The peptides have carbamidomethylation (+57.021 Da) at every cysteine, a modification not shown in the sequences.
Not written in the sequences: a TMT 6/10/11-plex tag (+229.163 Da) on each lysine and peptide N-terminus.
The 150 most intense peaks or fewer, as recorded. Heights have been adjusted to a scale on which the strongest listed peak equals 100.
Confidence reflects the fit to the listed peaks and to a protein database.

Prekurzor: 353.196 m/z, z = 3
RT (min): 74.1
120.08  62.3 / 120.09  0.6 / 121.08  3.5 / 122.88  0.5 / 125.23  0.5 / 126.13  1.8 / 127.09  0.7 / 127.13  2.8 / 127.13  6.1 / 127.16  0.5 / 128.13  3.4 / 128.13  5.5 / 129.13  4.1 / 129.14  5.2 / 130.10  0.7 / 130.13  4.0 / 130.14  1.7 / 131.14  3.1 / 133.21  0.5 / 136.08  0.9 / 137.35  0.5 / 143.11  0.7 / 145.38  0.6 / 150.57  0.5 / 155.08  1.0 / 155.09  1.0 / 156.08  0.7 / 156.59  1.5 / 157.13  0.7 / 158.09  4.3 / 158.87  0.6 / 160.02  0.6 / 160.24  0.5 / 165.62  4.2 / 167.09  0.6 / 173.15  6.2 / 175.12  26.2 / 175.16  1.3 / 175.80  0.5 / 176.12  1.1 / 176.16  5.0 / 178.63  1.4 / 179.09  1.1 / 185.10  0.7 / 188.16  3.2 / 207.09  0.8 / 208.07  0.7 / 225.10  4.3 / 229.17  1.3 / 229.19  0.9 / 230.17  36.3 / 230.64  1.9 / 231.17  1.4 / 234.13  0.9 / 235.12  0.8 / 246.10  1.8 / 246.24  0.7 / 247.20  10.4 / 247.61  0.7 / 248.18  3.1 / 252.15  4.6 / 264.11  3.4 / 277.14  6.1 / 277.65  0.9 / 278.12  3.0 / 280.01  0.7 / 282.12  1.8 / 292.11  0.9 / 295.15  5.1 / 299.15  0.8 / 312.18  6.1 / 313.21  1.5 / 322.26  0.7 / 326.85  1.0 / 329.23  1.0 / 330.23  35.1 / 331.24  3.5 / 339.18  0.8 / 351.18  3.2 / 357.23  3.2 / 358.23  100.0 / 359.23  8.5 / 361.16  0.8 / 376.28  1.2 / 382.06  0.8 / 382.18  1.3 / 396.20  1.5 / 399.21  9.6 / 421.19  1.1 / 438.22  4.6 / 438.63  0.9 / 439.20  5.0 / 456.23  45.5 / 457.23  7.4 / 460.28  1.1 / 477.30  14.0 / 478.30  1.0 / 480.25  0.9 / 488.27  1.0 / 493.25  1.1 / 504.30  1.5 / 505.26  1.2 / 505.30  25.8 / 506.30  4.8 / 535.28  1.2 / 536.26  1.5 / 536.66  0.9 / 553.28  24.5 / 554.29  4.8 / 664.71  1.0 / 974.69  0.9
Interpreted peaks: y1 at 175.12; y2 at 312.18; y2^2+ at 156.59; y3 at 399.21; y4 at 456.23; y5 at 553.28; y5^2+ at 277.14; b1 at 358.23; b2 at 505.30; y1-17 at 158.09; y2-17 at 295.15; y3-17 at 382.18; y4-18 at 438.22; y4-17 at 439.20; y5-18 at 535.28; y5-17 at 536.26; b2-17 at 488.27; a1 at 330.23; a2 at 477.30; int PG-28 at 127.09; int PG at 155.08; int SH-18 at 207.09; int SH at 225.10; int GSH-18 at 264.11; int GSH at 282.12; F immonium at 120.08; intact tag at 230.17; tag reporter at 126.13; tag reporter at 127.13; tag reporter at 127.13; tag reporter at 128.13; tag reporter at 128.13; tag reporter at 129.13; tag reporter at 129.14; tag reporter at 130.13; tag reporter at 130.14; tag reporter at 131.14; F immonium 13C at 121.08; y1 13C at 176.12; intact tag 13C at 231.17; y5^2+ 13C at 277.65; a1 13C at 331.24; b1 13C at 359.23; y4 13C at 457.23; a2 13C at 478.30; b2 13C at 506.30; y5 13C at 554.29
Likeliest peptide: QFPGSHR
Confidence: 99%
Modified residues: only the fixed ones
Monoisotopic mass: 1056.5668 Da
Neutral mass: 1056.566 Da

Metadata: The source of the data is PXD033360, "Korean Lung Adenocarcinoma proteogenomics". The biological material was derived from Homo sapiens. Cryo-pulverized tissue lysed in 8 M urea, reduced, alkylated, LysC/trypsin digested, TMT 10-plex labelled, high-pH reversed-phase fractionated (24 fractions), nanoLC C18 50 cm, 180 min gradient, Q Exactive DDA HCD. Sample details: material: lung tissue; clinical group: never-smoker lung adenocarcinoma without EGFR or ALK alteration; extract: tryptic peptides, high-pH reversed-phase fraction, global proteome; fraction: 19. Enzymatic digestion was performed using trypsin. These are HCD spectra acquired on Q Exactive.